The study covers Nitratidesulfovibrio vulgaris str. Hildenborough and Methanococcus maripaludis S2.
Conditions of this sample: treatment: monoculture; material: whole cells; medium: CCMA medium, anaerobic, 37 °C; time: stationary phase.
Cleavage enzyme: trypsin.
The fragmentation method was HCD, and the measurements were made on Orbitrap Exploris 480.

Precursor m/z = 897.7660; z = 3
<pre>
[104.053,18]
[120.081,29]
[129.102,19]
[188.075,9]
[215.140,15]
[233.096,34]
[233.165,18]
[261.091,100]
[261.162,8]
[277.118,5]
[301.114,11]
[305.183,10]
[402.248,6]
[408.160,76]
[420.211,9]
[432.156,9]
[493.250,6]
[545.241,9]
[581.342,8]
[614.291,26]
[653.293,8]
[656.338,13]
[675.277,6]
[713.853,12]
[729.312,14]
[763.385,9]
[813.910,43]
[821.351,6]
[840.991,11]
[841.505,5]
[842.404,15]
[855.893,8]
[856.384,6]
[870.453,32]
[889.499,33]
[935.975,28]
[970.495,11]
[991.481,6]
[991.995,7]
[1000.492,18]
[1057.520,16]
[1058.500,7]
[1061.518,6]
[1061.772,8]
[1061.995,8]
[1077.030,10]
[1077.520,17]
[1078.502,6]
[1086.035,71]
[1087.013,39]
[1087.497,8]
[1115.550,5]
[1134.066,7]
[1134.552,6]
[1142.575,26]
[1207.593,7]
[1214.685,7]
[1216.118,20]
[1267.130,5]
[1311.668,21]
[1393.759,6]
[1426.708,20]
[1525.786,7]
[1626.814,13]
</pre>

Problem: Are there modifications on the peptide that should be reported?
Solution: Negative.

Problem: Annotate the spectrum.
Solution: {"y3 +ASK": 305.183, "y4 +D": 420.211, "y6 +GH": 614.291, "y7 +D": 729.312, "y8 +I": 842.404, "y9 +K": 970.495, "y13": 1311.668, "y13^2": 656.338, "y14 +D": 1426.708, "y14^2": 713.853, "y15^2 +V": 763.385, "y16 +T": 1626.814, "y16^2": 813.910, "y17^2 +I": 870.453, "y18^2 +M": 935.975, "y19^2 +E": 1000.492, "y20^2 +N": 1057.520, "y21^2 +G": 1086.035, "y22^2 +L": 1142.575, "y23^2 +F": 1216.118, "b2 +ME": 261.091, "b3 +F": 408.160, "b7": 821.351, "y1-H2O": 129.102, "y19-H2O^2": 991.481, "y21-H2O^2": 1077.030, "y21-NH3^2": 1077.520, "y22-NH3^2": 1134.066, "y23-NH3^2": 1207.593, "b6-NH3": 675.277, "a2": 233.096, "internal IT": 215.140, "internal FL-CO": 233.165, "internal FL": 261.162, "internal EF": 277.118, "internal GNE": 301.114, "internal GNEM": 432.156, "imm(M)": 104.053, "imm(F)": 120.081}

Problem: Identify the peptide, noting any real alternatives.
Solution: MEFLGNEMITVDGGNLKIDGHDASK - confident, 99%

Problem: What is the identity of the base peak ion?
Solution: The ion b2 accounts for m/z 261.091: the first 2 residues (ME), charge 1+.

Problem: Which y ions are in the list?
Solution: y3, y4, y6, y7, y8, y9, y13, y14, y15, y16, y17, y18, y19, y20, y21, y22 and y23.